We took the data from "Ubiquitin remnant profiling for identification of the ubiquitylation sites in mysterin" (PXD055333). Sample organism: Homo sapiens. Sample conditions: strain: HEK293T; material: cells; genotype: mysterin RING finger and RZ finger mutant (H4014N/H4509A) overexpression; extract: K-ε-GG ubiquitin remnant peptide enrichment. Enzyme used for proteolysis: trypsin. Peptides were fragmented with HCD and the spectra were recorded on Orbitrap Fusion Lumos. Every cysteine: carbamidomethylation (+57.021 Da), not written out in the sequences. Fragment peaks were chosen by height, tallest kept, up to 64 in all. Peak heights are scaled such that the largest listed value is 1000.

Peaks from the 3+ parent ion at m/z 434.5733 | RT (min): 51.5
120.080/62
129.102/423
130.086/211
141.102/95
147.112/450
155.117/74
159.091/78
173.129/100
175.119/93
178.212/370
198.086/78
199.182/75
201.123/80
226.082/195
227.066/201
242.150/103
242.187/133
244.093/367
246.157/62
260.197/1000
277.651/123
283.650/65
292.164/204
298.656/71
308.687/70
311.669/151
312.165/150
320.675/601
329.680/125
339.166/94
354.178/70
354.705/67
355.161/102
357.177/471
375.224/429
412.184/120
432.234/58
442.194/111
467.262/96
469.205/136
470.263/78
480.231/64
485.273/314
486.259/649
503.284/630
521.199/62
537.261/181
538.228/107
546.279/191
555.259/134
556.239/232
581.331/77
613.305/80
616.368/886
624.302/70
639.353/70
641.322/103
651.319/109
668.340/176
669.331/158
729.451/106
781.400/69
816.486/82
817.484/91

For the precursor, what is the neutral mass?
A neutral mass of 1300.698 Da follows from (m/z − 1.00728) × 3.

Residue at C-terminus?
K, that is, lysine.

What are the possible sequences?
QDK[GG]SIIQDLK
Probability: 99%

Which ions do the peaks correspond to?
147.112 y(1), 260.197 y(2), 375.224 y(3), 503.284 y(4), 616.368 y(5), 308.687 y(5)^2+, 729.451 y(6), 816.486 y(7), 244.093 b(2), 129.102 y(1)-18, 130.086 y(1)-17, 242.187 y(2)-18, 485.273 y(4)-18, 486.259 y(4)-17, 226.082 b(2)-18, 227.066 b(2)-17, 469.205 b(3)-17, 556.239 b(4)-17, 668.340 b(5)-18, 173.129 internal SI-28, 201.123 internal SI, 242.150 internal IQ, 357.177 internal IQD, 470.263 internal IIQD

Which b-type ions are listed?
b2.

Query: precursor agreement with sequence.
Calc. m/z 434.5735, error -0.5 ppm.